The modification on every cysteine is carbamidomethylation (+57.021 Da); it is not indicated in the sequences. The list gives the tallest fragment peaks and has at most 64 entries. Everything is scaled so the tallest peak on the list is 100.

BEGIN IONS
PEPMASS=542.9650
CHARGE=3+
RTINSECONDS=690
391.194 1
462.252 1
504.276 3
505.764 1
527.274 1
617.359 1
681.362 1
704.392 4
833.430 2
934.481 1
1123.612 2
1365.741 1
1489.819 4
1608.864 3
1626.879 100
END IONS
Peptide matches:
#1 HKGKLETESLLESR	99%
Molecular formula: C69H119N21O24 | Monoisotopic mass: 1625.8737 Da | Error: -0.3 ppm | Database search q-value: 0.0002 | Measured neutral mass: 1625.873 Da
Peak assignments: y3 at 391.194 | y4 at 504.276 | y5 at 617.359 | y6 at 704.392 | y7 at 833.430 | y8 at 934.481 | y12++ at 681.362 | y13 at 1489.819 | b8++ at 462.252 | b9++ at 505.764 | b10 at 1123.612 | b12 at 1365.741 | precursor at 1626.879

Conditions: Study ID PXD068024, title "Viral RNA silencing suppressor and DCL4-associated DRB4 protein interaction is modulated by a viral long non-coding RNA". The sample is from Nicotiana benthamiana. Sample conditions: material: leaf; treatment: TurboID-EYFP-p14 (bait); extract: streptavidin enrichment of biotinylated proteins; dose: 200 µM biotin; time: 40 h post-infiltration plus 6 h biotin; method: timsTOF Pro 2, DDA. The digesting enzyme was trypsin.